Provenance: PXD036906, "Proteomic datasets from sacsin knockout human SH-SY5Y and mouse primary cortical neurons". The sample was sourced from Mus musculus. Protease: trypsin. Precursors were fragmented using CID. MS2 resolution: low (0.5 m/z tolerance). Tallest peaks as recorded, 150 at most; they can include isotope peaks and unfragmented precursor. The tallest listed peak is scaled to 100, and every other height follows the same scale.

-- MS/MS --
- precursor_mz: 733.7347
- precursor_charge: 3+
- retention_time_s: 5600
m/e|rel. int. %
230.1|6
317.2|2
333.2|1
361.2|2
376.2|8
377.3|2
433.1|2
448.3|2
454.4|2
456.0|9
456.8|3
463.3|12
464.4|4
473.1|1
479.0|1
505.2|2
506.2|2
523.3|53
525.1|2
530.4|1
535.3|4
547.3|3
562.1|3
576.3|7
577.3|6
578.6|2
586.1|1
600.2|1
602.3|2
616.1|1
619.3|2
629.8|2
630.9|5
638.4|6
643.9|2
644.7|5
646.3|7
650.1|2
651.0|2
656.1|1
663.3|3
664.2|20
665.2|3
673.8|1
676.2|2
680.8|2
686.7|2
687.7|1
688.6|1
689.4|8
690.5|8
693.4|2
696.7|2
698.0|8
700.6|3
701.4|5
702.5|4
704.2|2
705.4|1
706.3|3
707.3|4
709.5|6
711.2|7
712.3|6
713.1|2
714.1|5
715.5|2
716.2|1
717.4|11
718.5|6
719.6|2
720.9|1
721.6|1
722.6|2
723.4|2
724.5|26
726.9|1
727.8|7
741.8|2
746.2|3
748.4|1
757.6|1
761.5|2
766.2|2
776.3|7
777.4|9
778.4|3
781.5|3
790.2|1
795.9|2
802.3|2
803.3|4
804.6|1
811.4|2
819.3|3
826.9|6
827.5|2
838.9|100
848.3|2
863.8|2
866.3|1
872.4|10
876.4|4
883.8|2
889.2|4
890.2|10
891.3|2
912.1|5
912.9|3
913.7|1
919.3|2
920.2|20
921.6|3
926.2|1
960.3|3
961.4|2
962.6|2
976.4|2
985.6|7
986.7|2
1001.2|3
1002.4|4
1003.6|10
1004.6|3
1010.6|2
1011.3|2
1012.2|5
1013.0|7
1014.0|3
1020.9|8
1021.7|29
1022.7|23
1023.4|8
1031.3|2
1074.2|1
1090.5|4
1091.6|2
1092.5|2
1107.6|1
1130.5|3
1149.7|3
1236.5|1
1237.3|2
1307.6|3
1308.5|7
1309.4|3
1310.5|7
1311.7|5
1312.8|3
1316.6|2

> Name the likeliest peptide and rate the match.
1. [TMT6plex]-MSVVAPVREEYADFK[TMT6plex]	0.99

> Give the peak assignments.
376.2 [y1+]; 523.3 [y2+]; 638.4 [y3+]; 872.4 [y5+]; 1130.5 [y7+]; 777.4 [y11++]; 826.9 [y12++]; 876.4 [y13++]; 920.2 [y14++]; 547.3 [b3+]; 646.3 [b4+]; 717.4 [b5+]; 535.3 [b8++]; 664.2 [b10++]; 781.5 [b12++]; 838.9 [b13++]; 377.3 [y1+ iso1]; 718.5 [b5+ iso1]